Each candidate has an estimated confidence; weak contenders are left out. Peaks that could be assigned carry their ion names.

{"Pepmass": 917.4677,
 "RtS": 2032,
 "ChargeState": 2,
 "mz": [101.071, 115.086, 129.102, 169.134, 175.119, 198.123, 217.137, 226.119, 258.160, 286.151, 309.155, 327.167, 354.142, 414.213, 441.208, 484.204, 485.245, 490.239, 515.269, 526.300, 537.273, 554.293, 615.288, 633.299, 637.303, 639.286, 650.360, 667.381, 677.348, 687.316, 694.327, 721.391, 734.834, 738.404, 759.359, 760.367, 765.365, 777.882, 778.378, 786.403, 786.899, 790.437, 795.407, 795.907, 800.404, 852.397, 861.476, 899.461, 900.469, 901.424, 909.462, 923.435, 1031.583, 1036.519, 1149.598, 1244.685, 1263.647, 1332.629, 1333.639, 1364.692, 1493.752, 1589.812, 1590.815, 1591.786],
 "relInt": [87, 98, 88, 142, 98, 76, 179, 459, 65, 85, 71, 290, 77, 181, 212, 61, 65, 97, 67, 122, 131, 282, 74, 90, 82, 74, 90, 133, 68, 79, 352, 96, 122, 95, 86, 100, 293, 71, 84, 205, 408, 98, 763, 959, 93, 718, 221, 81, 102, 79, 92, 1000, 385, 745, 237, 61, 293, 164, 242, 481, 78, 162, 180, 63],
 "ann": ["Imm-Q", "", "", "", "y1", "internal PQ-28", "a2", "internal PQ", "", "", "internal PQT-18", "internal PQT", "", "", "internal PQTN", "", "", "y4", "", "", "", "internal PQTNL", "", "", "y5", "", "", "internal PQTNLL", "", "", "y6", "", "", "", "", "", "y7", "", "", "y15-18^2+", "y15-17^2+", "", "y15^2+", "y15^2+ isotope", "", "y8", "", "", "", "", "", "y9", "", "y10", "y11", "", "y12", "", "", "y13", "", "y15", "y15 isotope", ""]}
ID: LMPQTNLLASAGFNNSR
Reliability: 99%
Mods: none
Monoisotopic mass: 1832.9203 Da
Explained intensity: 69%
Bond coverage: 12 of 16
Species: Cellulophaga lytica
Order not shown by the fragments: L1-M2, P3-Q4, N14-S16

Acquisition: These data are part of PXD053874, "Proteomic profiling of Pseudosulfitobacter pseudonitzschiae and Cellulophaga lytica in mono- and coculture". Species in the dataset: Cellulophaga lytica and Pseudosulfitobacter pseudonitzschiae. Sample conditions: material: cells from agar colonies; medium: RMAR agar (1.2% agar). Digestion: trypsin. Precursors were fragmented using HCD; instrument: Orbitrap Exploris 480.